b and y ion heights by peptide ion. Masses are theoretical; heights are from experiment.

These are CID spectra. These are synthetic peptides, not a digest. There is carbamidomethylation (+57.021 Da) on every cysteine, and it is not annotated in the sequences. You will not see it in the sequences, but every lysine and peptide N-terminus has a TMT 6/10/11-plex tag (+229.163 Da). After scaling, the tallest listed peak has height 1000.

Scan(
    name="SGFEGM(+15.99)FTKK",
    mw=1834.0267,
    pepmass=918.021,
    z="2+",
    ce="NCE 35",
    mz=[317.20,374.22,376.28,521.29,593.36,650.33,657.88,707.36,730.39,731.41,733.53,759.92,834.58,854.39,981.65,1001.46,1102.51,1128.69,1185.71,1314.75,1459.77,1461.82,1518.84],
    RelativeIntensity=[62,94,484,188,375,1000,78,219,297,47,281,266,250,297,266,109,109,31,484,125,188,16,62],
    label=["b1","b2","y1","b3","y6^2+","b4","y7^2+","b5","b9^2+","y8^2+","y2","y9^2+","y3","b6","y4","b7","b8","y5","y6","y7","b9","y8","y9"]
)

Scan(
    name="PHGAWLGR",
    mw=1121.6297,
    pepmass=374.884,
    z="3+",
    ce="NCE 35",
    mz=[173.12,175.12,232.14,232.64,261.16,266.16,296.67,301.67,327.22,330.18,345.22,389.71,446.26,464.28,474.77,521.30,531.30,592.34,602.34,659.36,778.42],
    RelativeIntensity=[50,70,190,780,1000,110,670,20,20,30,440,330,60,280,50,60,680,190,150,340,20],
    label=["y3^2+","y1","y2","b2^2+","b3^2+","y4^2+","b4^2+","y5^2+","b1","y6^2+","y3","b5^2+","b6^2+","b2","b7^2+","b3","y4","b4","y5","y6","b5"]
)

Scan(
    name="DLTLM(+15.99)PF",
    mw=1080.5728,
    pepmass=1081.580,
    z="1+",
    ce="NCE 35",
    mz=[345.20,410.17,458.28,523.26,559.33,672.41,737.39,819.45,916.50],
    RelativeIntensity=[50,10,70,20,150,410,20,1000,40],
    label=["b1","y3","b2","y4","b3","b4","y6","b5","b6"]
)